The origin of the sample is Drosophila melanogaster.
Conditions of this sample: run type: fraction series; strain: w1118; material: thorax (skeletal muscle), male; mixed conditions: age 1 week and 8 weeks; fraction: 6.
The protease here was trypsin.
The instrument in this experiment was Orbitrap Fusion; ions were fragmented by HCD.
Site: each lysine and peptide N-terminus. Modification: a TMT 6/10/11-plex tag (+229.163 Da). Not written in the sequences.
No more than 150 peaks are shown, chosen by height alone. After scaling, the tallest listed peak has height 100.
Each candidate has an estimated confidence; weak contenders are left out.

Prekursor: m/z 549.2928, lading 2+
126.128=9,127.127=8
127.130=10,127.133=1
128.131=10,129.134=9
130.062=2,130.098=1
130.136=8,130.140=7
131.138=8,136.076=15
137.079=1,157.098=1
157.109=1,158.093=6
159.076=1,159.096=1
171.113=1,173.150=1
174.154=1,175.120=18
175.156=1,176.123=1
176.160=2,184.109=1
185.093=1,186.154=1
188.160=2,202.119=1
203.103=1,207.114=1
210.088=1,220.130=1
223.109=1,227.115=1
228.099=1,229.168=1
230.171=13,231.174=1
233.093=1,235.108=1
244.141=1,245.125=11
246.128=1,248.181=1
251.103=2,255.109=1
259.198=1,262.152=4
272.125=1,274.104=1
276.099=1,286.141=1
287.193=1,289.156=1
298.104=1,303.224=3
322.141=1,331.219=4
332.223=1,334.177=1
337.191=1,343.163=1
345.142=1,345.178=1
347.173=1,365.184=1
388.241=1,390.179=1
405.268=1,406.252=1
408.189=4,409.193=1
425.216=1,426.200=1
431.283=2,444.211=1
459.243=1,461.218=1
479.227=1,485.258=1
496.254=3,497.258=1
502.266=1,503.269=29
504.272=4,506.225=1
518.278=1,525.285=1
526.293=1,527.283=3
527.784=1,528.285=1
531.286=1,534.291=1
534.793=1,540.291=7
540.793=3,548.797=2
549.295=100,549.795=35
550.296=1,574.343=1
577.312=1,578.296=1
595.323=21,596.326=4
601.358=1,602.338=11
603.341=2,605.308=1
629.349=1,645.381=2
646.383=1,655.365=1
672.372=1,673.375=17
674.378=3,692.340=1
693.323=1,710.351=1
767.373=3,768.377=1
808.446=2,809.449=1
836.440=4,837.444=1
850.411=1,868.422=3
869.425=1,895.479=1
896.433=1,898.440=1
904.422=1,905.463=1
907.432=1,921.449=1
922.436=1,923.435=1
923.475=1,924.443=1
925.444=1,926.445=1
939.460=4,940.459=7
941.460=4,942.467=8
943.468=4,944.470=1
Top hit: TGDVAYSR
Certainty: 99%
Alternatives: none in contention
Modified residues: only the fixed ones
Formula: C44[13C]4H77N12[15N]O16
Monoisotopic mass: 1096.5716 Da
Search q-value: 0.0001
Taxon: Drosophila melanogaster
Peaks accounted for:
- tag reporter, 126.128
- tag reporter, 127.127
- tag reporter, 127.130
- tag reporter, 127.133
- tag reporter, 128.131
- tag reporter, 129.134
- tag reporter, 130.136
- tag reporter, 130.140
- tag reporter, 131.138
- Y immonium, 136.076
- Y immonium M+1, 137.079
- y1-18, 157.109
- y1-17, 158.093
- y1-17 M+1, 159.096
- int VA, 171.113
- y1, 175.120
- y1 M+1, 176.123
- int AY-28, 207.114
- int YS-28, 223.109
- cleaved tag, 230.171
- cleaved tag M+1, 231.174
- int YS-18, 233.093
- int AY, 235.108
- y2-18, 244.141
- y2-17, 245.125
- y2-17 M+1, 246.128
- int YS, 251.103
- y2, 262.152
- int GDV, 272.125
- int DVA, 286.141
- a1, 303.224
- int AYS, 322.141
- b1, 331.219
- b1 M+1, 332.223
- int VAY, 334.177
- int GDVA, 343.163
- b2, 388.241
- y3-17, 408.189
- y3-17 M+1, 409.193
- y3, 425.216
- y4-17, 479.227
- b3-18, 485.258
- y4, 496.254
- y4 M+1, 497.258
- b3, 503.269
- b3 M+1, 504.272
- precursor-18^2, 540.291
- precursor-18^2 M+1, 540.793
- precursor^2, 549.295
- precursor^2 M+1, 549.795
- precursor^2 M+2, 550.296
- a4, 574.343
- y5-18, 577.312
- y5-17, 578.296
- y5, 595.323
- y5 M+1, 596.326
- b4, 602.338
- b4 M+1, 603.341
- a5, 645.381
- a5 M+1, 646.383
- b5-18, 655.365
- b5, 673.375
- b5 M+1, 674.378
- y6-18, 692.340
- y6-17, 693.323
- y6, 710.351
- y7, 767.373
- y7 M+1, 768.377
- a6, 808.446
- a6 M+1, 809.449
- b6, 836.440
- b6 M+1, 837.444
- a7, 895.479
- b7-18, 905.463
- b7, 923.475